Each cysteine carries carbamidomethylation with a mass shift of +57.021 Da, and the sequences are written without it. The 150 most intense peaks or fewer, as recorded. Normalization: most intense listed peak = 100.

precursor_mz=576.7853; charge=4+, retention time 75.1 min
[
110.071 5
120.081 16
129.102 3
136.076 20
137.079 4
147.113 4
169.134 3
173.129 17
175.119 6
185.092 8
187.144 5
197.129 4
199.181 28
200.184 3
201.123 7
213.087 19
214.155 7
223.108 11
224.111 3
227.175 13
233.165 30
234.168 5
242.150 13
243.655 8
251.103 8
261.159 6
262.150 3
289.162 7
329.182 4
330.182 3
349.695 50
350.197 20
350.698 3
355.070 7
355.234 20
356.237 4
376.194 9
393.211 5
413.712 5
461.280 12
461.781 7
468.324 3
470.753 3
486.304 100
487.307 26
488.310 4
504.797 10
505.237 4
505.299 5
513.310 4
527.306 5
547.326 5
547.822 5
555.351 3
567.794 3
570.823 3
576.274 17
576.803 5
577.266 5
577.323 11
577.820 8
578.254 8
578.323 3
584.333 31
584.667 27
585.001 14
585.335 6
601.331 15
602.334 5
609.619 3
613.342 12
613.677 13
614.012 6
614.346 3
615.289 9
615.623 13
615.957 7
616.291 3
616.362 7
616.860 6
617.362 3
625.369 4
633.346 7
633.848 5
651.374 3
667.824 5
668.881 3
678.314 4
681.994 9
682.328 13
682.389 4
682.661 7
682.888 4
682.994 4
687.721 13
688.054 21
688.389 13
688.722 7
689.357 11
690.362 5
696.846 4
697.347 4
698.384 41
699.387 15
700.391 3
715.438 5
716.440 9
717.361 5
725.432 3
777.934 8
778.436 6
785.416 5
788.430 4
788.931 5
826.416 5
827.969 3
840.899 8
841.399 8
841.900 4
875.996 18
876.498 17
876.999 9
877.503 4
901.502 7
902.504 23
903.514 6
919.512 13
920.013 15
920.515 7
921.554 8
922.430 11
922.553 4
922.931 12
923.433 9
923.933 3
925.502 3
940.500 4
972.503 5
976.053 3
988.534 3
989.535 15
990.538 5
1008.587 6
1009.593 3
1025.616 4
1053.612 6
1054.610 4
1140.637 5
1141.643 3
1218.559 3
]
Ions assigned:
a2: 233.17
imm Y: 136.08
imm F: 120.08
y19+++ 13C: 682.33
y17+++ 13C: 615.62
b4: 461.28
y17++ 13C: 922.93
y7: 689.36
y17++: 922.43
y17+++: 615.29
y19+++: 681.99
y17++ 13C2: 923.43
y16++: 840.90
y16++ 13C: 841.40
y19+++ 13C2: 682.66
y17+++ 13C2: 615.96
y3: 289.16
y1: 175.12
b2: 261.16
y8: 826.42
a2 13C: 234.17
y8++: 413.71
imm H: 110.07
y7 13C: 690.36
y16++ 13C2: 841.90
y13++ 13C: 697.35
y13++: 696.85
imm Y 13C: 137.08
y19+++ 13C3: 682.99
y5: 505.24
y17+++ 13C3: 616.29
y17++ 13C3: 923.93
Candidates, best first:
1. FISIYSNSHQMAVHIATDGGR, probability 95%
Mods: none
Precursor mass error: +0.2 ppm
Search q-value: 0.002
Protein match: DNA-directed RNA polymerase III subunit RPC2 (RET1, P22276)
Location: 587-607
Taxon: Saccharomyces cerevisiae
Specificity: one end was not made by the enzyme

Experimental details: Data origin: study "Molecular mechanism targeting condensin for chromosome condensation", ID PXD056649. Origin (species): Saccharomyces cerevisiae. Crosslinking mass spectrometry of recombinant budding yeast proteins to map how the shugoshin Sgo1 binds the condensin subunit Ycg1. Full-length Sgo1 with the condensin holo-complex, and an Sgo1 fragment (350-590) with a Ycg1-Brn1 subcomplex, were crosslinked with BS3 or EDC and the crosslinked bands were digested and analysed. Conditions of this sample: material: recombinant full-length Sgo1 with condensin holo-complex; treatment: BS3 crosslinking; extract: gel band, GluC then trypsin digest. Digestion protease: trypsin. Tandem mass spectra were obtained on Orbitrap Fusion Lumos.